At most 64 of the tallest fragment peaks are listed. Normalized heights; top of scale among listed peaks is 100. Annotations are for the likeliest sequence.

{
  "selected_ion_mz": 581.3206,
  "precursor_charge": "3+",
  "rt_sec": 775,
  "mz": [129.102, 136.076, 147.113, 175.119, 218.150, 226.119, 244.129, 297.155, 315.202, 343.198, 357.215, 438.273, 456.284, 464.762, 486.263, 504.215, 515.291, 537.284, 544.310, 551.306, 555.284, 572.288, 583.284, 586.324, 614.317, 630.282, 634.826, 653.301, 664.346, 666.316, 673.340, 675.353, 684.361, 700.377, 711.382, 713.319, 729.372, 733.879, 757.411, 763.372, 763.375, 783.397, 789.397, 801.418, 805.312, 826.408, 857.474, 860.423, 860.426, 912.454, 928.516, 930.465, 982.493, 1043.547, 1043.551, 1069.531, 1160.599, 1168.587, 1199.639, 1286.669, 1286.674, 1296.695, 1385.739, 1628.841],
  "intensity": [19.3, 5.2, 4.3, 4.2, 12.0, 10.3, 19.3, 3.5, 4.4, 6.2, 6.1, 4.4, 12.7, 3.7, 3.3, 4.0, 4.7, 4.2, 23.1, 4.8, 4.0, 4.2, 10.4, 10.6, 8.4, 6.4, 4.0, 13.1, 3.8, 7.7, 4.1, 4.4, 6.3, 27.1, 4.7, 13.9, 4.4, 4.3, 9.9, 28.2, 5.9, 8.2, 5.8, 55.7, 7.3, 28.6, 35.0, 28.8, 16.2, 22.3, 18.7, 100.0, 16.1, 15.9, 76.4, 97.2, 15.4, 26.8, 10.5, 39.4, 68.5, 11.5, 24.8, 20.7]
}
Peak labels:
  147.113 y1
  218.150 y2
  586.324 y5
  700.377 y6
  801.418 y7
  930.465 y8
  1043.547 y9
  1199.639 y11
  1286.669 y12
  1385.739 y13
  757.411 y14^2+
  1628.841 y15
  357.215 b3
  456.284 b4
  129.102 y1-H2O
  783.397 y7-H2O
  912.454 y8-H2O
  634.826 y12-H2O^2+
  684.361 y13-H2O^2+
  438.273 b4-H2O
  226.119 internal-VSG-H2O
  244.129 internal-VSG
  315.202 internal-KVS
  343.198 internal-DKV
First choice: IDKVSGVIETNRPDAK [99%]
Elemental formula: C74H128N22O26
Precursor error: +1.7 ppm
Share of listed intensity explained: 41%
Cleavages seen: 12 of 15
Taxon: Chlamydomonas reinhardtii

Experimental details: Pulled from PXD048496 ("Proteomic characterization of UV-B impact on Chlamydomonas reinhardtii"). This sample is of Chlamydomonas reinhardtii origin. The sample: material: cells, membrane-enriched pellet; treatment: UV-B; time: 16 h; medium: High Salt Medium. Digestion of the proteins employed trypsin. For these measurements the instrument was Q Exactive HF.